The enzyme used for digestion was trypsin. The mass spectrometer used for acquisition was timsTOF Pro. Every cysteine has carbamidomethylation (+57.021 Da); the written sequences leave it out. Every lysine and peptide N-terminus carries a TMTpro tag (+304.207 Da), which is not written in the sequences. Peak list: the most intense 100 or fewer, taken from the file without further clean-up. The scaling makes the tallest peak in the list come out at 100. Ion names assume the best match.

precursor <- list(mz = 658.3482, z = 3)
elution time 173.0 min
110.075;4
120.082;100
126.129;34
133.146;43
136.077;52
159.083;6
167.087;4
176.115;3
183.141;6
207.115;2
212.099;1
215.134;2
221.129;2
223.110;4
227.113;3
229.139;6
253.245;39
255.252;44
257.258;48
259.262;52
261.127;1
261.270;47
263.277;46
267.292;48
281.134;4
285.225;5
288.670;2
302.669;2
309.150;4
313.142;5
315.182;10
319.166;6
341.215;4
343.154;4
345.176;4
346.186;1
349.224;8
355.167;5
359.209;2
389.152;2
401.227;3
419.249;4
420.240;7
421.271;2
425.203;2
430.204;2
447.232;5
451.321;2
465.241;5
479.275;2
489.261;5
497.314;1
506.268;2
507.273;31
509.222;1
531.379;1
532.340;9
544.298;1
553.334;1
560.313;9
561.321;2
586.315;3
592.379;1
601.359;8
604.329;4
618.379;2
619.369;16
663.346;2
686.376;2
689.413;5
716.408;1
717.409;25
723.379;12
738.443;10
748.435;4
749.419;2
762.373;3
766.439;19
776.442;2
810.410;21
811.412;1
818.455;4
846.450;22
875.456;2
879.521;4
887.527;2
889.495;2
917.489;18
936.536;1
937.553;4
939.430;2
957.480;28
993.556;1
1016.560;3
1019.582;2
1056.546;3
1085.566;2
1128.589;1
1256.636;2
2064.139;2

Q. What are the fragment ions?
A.
y3 346.186
y4 447.232
y5 560.313
y6 723.379
y7 810.410
y8 957.480
y9 1056.546
y11 1256.636
b1 420.240
b2 507.273
b3 604.329
b4 717.409
b5 846.450
b6 917.489
b7 1016.560
y4-NH3 430.204
b2-H2O 489.261
b3-H2O 586.315
a2 479.275
a4 689.413
a5 818.455
a6 889.495
F immonium 120.082
Y immonium 136.077
tag reporter 126.129
tag reporter 133.146
y5 isotope 561.321
y7 isotope 811.412

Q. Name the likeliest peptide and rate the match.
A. DSPIEAVFSYLTGNR
Confidence in the match: 99%